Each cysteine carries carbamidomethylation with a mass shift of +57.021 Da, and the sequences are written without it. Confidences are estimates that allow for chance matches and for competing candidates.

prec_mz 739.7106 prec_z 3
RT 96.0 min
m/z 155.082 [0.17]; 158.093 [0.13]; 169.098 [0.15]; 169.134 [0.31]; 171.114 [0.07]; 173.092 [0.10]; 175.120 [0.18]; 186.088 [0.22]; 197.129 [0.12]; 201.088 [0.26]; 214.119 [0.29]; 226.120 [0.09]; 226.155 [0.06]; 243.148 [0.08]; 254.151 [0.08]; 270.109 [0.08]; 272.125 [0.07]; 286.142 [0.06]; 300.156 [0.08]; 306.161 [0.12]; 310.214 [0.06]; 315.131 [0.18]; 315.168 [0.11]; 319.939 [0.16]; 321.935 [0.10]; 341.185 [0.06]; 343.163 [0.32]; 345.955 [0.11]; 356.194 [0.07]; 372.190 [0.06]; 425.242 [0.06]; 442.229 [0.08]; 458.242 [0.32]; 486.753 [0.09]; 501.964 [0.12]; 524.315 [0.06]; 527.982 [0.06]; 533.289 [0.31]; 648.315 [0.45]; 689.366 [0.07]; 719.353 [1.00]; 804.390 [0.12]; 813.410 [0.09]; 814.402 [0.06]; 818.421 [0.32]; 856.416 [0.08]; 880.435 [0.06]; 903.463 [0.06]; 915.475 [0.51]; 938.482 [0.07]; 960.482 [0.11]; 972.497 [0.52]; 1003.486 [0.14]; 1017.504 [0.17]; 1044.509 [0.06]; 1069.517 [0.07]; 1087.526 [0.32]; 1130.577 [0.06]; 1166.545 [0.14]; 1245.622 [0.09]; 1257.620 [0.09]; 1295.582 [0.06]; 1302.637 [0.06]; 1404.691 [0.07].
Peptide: AAAEVNKEFGLDGPVADNIMR
Estimated probability: 99%
Formula: C95H153N27O32S
Precursor mass error: +9.2 ppm
Source protein: fumarate hydratase (NEMVEDRAFT_v1g237597, A7SYK1)
Organism: Nematostella vectensis
Residues the ladder does not order: N6-E8, N18-I19
What each peak is:
ion	m/z
y6	719.353
y9	972.497
y8	915.475
y5	648.315
y8^2	458.242
y10	1087.526
y7	818.421
b4	343.163
y4	533.289
int. PV-CO	169.134
b3	214.119
int. AE	201.088
y1	175.120
int. GP	155.082
b10	1017.504
y1-NH3	158.093
y2	306.161
int. PV	197.129
b9	960.482
a4	315.168
int. AE-CO	173.092
b8	813.410
b12	1245.622
y9^2	486.753
y12	1257.620
int. GPV	254.151
b5	442.229
int. NK	243.148
int. DGP	270.109
int. AEV	300.156
int. AAE	272.125
int. GL	171.114
y13	1404.691
y10-H2O	1069.517
b13	1302.637
int. GLD	286.142
int. NKE	372.190

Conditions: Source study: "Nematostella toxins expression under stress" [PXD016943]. Derived from Nematostella vectensis. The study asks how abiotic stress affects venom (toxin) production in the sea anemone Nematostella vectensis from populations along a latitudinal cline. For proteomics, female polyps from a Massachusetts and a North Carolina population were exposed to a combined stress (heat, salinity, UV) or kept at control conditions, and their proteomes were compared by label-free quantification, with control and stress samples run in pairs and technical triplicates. Conditions of this sample: material: whole polyps (3 females pooled); strain: North Carolina population; treatment: control (20 °C, normal conditions). The proteins underwent trypsin digestion. Note that the data were acquired on Q Exactive with HCD fragmentation.